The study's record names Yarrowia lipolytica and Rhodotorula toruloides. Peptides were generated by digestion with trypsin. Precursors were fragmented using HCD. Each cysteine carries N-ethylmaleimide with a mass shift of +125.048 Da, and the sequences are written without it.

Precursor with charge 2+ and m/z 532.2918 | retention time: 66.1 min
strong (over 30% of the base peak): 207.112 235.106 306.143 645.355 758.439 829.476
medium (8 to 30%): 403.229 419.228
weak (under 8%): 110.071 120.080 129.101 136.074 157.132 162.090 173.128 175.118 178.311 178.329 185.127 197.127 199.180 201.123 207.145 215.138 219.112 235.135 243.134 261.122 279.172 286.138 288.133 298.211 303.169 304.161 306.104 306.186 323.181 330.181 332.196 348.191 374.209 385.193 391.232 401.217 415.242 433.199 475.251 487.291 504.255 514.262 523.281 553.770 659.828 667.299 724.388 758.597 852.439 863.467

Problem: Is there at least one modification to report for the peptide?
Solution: None to report.

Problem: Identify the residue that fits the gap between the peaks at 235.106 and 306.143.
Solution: The residue matching the gap of 71.037 is alanine (A), residue mass 71.037.

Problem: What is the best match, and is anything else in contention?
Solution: SFALLEVER [secure]

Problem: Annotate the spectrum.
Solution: 829.476 is y7, 207.112 is a2, 645.355 is y5, 306.143 is b3, 758.439 is y6, 235.106 is b2, 419.228 is b4, 403.229 is y3, 120.080 is imm F, 175.118 is y1, 391.232 is a4, 157.132 is int. AL-CO, 514.262 is y4-H2O, 304.161 is y2, 185.127 is int. AL, 401.217 is b4-H2O, 523.281 is p-H2O²⁺, 323.181 is y5²⁺, 288.133 is b3-H2O, 219.112 is int. FA, 298.211 is int. ALL, 415.242 is y7²⁺, 215.138 is int. LE-CO, 243.134 is int. LE, 332.196 is int. FAL

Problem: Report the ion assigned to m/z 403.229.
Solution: Ion y3 is the peak at m/z 403.229: the last 3 residues (VER), charge 1+.